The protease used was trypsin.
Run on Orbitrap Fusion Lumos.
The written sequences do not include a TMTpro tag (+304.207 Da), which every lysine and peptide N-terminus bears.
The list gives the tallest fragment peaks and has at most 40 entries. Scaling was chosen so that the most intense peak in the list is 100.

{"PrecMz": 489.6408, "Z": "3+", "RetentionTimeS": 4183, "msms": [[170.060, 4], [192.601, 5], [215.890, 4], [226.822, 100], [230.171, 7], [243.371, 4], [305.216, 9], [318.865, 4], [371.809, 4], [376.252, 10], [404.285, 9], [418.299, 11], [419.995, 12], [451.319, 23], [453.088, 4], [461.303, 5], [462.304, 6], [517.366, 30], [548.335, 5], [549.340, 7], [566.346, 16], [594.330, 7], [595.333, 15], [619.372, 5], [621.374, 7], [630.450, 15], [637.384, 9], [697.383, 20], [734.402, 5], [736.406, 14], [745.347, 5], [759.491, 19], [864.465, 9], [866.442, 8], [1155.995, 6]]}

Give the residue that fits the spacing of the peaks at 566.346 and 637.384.
The observed gap, 71.038, agrees with the residue mass of alanine (A), 71.037.

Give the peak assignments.
b2 at 517.366, y1 at 451.319, b4 at 759.491, y2 at 566.346, b3 at 630.450, intact tag at 305.216, y3 at 637.384, b1 at 404.285, y2-18 at 548.335, y3-18 at 619.372

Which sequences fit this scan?
* VLLEAADK (confidence 0.99)